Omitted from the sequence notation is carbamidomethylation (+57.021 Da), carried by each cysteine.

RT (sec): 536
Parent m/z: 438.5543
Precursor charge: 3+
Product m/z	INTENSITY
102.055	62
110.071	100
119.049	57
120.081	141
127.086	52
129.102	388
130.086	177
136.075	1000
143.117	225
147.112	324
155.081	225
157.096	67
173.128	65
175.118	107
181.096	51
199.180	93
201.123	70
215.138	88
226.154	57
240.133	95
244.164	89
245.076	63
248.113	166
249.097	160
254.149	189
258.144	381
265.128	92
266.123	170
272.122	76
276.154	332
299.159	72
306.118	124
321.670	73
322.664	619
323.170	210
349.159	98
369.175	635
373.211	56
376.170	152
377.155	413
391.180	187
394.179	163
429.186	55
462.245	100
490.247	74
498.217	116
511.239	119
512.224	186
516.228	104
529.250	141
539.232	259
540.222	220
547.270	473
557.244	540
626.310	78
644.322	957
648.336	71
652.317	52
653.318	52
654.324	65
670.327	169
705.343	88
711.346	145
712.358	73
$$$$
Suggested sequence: QHGAYLPGVDEK
Assignment confidence: 99%
PTMs: none | Mass error: -0.1 ppm | Share of listed intensity explained: 78% | Protein match: Major vault protein alpha (mvpA, P34118) | Residues: 199-210 | Organism: Dictyostelium discoideum | Stretches of unproven order: Q1-H2, G3-A4
Assignments: y1 = 147.11; y2 = 276.15; y3 = 391.18; y4 = 490.25; y5 = 547.27; y6 = 644.32; y6++ = 322.66; b2 = 266.12; b4 = 394.18; b5 = 557.24; b6 = 670.33; y1-H2O = 129.10; y1-NH3 = 130.09; y2-H2O = 258.14; y6-H2O = 626.31; b2-H2O = 248.11; b2-NH3 = 249.10; b3-NH3 = 306.12; b4-H2O = 376.17; b4-NH3 = 377.16; b5-H2O = 539.23; b5-NH3 = 540.22; b6-H2O = 652.32; b10-NH3++ = 511.24; a5 = 529.25; internal PG-CO = 127.09; internal PG = 155.08; internal GV = 157.10; internal DE = 245.08; internal PGV = 254.15; internal GVD = 272.12; internal PGVD = 369.18; internal HGAY = 429.19; internal PGVDE = 498.22; imm(E) = 102.06; imm(H) = 110.07; imm(Y) = 136.08

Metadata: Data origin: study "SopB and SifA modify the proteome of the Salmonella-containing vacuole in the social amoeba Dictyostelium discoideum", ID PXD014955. Organisms in this study: Dictyostelium discoideum and Salmonella enterica subsp. enterica serovar Typhimurium str. 14028S. The digestion used trypsin. Acquisition details: instrument Q Exactive, fragmentation HCD.